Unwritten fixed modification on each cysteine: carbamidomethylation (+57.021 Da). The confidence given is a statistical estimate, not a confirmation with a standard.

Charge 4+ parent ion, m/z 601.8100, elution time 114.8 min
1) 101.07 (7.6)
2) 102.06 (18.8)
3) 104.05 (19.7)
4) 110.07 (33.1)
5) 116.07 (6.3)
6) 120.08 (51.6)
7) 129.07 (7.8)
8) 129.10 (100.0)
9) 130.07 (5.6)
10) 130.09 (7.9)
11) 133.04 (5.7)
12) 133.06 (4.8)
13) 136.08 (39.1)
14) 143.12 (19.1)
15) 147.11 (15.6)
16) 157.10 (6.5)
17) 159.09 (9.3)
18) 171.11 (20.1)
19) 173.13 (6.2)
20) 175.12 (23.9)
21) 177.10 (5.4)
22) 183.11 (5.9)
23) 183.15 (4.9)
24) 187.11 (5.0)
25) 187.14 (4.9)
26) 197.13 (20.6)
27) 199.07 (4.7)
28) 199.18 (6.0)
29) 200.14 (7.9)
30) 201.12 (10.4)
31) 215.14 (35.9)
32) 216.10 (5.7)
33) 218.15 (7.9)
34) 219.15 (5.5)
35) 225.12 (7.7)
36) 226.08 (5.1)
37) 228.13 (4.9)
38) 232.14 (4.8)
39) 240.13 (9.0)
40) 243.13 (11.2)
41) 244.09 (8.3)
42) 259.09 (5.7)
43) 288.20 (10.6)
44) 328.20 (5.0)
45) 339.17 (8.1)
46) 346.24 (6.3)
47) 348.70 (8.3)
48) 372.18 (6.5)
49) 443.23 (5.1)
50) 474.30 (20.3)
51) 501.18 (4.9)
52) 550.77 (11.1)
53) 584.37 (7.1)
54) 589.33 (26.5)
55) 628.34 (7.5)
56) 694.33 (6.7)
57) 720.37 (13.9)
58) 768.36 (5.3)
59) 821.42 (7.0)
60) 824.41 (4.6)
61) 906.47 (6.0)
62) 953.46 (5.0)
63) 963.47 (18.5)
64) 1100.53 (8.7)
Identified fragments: y(1) +K at 147.11, y(2) +A at 218.15, y(3) +K at 346.24, y(5) +GA at 474.30, y(6) +D at 589.33, y(7) +M at 720.37, y(8) +T at 821.42, b(2) +EL at 243.13, y(1)-H2O at 129.10, y(1)-NH3 at 130.09, y(2)-H2O at 200.14, y(2)-NH3 at 201.12, b(2)-H2O at 225.12, b(3)-H2O at 339.17, b(7)-H2O at 824.41, b(8)-H2O at 953.46, a(1) at 102.06, a(2) at 215.14, internal DGA at 244.09, internal GAKA at 328.20, imm. M at 104.05
Peptide candidates:
1. ELNEDKLEKLEELTMDGAKAK	90%
Molecular formula: C102H174N26O38S | Monoisotopic mass: 2403.2203 Da | Precursor mass error: -3.9 ppm | Matched intensity: 44% | Protein: Nucleolar protein 56 (NOP56, O00567) | Protein positions: 222-242 | Protein's organism: Homo sapiens | Precursor neutral mass: 2403.211 Da | Residues whose order the peaks leave open: E1-L2, N3-L13, G17-A18

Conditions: Derived from Homo sapiens. Experimental condition: material: peripheral blood mononuclear cells; treatment: inflammatory stimulation; extract: nuclear proteins; method: Q Exactive LC-MS/MS. Cleavage enzyme: trypsin. The data were collected using HCD fragmentation.